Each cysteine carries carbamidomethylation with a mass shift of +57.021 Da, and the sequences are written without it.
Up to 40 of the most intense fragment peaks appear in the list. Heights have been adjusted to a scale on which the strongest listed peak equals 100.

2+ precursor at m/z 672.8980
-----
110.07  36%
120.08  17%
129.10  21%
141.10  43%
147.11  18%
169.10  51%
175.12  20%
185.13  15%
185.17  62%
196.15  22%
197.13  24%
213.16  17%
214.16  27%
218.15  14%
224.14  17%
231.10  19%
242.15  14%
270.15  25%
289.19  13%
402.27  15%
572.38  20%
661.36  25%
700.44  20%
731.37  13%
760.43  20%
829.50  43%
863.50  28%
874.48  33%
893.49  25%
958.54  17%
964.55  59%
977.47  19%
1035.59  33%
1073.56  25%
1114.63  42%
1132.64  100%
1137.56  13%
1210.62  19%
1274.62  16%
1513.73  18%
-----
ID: VIPATYQAVLAAK [firm]
Elemental formula: C63H105N15O17; Calculated monoisotopic mass: 1343.7813 Da; Share of listed intensity explained: 55%; Source protein: Glutamate synthase (NADPH) large chain (gltB1, A0ABY3ZAX9); Species: Streptomyces rimosus; Precursor neutral mass: 1343.781 Da; Residues whose order the peaks leave open: V1-I2, A8-V9
Peak annotations: {"129.10": "y1-H2O", "141.10": "int(PA-CO)", "147.11": "y1", "169.10": "int(PA)", "185.13": "int(LA)", "185.17": "a2", "213.16": "b2", "218.15": "y2", "270.15": "int(PAT)", "289.19": "y3", "402.27": "y4", "572.38": "y6", "700.44": "y7", "863.50": "y8", "964.55": "y9", "1035.59": "y10", "1114.63": "y11-H2O", "1132.64": "y11"}

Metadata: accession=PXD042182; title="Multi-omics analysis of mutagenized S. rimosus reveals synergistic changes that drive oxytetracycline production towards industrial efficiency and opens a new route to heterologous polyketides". The sample was obtained from Streptomyces rimosus subsp. rimosus. Proteolytic enzyme: trypsin. Recorded on Q Exactive HF. Fragments with a clear isotope pattern were recalculated as singly charged ions.